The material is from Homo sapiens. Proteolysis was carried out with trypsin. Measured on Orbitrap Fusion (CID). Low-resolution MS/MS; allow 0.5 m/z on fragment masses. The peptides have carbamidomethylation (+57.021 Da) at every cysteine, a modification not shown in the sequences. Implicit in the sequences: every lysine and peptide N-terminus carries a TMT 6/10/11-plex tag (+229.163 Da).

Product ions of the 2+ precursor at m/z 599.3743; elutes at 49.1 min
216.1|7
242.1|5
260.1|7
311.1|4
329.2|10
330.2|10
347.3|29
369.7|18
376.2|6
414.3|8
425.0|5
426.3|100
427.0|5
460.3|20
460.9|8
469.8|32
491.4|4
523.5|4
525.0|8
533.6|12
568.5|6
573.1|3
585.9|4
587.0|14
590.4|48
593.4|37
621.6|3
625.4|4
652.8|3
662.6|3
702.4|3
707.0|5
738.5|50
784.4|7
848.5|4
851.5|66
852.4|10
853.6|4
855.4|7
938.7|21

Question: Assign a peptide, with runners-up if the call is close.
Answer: LAPNIISQL
Match probability: 99%
Runners-up: none close

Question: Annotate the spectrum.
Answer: 260.1 is y2; 347.3 is y3; 460.3 is y4; 784.4 is y7; 855.4 is y8; 414.3 is b2; 625.4 is b4; 738.5 is b5; 851.5 is b6; 938.7 is b7; 242.1 is y2-H2O; 329.2 is y3-H2O; 590.4 is precursor-H2O++; 852.4 is b6 iso1

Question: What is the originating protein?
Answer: Peroxiredoxin-5, mitochondrial (PRDX5, P30044), residues 206 to 214.

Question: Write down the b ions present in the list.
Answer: b2, b4, b5, b6 and b7.

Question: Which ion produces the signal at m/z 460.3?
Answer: At m/z 460.3: y4, corresponding to the last 4 residues (ISQL), charge 1+.